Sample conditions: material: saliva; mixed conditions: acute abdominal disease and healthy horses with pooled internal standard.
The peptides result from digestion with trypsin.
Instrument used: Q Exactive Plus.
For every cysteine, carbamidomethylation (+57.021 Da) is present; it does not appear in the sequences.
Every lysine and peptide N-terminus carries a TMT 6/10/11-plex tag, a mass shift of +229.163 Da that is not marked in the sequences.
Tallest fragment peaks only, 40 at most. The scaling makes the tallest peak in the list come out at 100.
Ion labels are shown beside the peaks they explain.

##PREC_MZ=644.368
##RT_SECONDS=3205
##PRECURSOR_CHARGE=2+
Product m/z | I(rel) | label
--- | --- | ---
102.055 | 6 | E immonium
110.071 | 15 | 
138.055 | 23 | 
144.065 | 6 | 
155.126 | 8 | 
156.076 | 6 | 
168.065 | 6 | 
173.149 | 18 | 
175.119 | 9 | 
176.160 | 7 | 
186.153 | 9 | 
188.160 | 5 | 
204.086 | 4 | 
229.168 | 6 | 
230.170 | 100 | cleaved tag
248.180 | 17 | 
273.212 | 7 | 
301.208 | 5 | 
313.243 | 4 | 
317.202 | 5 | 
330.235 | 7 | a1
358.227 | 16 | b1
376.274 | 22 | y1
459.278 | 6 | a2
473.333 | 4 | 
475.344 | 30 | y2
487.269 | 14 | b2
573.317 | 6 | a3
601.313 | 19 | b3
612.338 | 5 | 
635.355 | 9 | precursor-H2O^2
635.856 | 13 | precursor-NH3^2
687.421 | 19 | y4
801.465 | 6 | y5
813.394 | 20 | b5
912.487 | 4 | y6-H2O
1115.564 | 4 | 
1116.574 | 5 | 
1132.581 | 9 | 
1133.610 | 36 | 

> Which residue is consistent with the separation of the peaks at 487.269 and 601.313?
Delta = 114.044; match: asparagine (N) (residue mass 114.043).

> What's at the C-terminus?
K, that is, lysine.

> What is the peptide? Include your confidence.
QENPDVK [confident]

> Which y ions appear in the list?
y1, y2, y4 and y5.

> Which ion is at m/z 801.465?
m/z 801.465 is y5: the last 5 residues (NPDVK), charge 1+.

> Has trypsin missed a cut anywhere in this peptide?
No, none.